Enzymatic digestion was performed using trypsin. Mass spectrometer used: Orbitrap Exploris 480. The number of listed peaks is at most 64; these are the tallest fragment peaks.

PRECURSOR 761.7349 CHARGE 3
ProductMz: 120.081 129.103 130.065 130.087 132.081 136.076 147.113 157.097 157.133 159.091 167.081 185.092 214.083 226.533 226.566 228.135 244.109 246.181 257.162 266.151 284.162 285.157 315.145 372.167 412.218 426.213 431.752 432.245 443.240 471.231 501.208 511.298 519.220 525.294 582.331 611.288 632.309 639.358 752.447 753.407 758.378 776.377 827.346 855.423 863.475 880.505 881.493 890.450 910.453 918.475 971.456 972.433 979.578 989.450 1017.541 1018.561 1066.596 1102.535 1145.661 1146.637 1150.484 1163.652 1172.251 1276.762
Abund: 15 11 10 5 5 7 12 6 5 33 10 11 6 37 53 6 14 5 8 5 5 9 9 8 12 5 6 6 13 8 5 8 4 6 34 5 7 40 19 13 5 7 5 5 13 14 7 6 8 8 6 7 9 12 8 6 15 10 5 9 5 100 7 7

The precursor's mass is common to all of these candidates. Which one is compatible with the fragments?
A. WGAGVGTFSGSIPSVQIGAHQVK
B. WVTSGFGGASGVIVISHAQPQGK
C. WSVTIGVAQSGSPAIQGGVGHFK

The answer is A, WGAGVGTFSGSIPSVQIGAHQVK. Number of matched b and y ions: 16 for A, 2 for B and 1 for C.

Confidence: 99%
Ion assignments: y1 147.11 | y2 246.18 | y4 511.30 | y5 582.33 | y6 639.36 | y7 752.45 | y8 880.51 | y9 979.58 | y10 1066.60 | y11 1163.65 | y12 1276.76 | b2 244.11 | b3 315.15 | b4 372.17 | b5 471.23 | b8 776.38 | y1-H2O 129.10 | y1-NH3 130.09 | y8-NH3 863.48 | y8-NH3++ 432.25 | y10-NH3++ 525.29 | y11-H2O 1145.66 | y11-NH3 1146.64 | b7-H2O 611.29 | b11-H2O 989.45 | b12-H2O 1102.54 | a5 443.24 | int GV 157.10 | int PS-H2O 167.08 | int PS 185.09 | int VQ 228.14 | int PSV-H2O 266.15 | int PSV 284.16 | int GAGV 285.16 | int PSVQ 412.22 | imm(F) 120.08 | imm(W) 159.09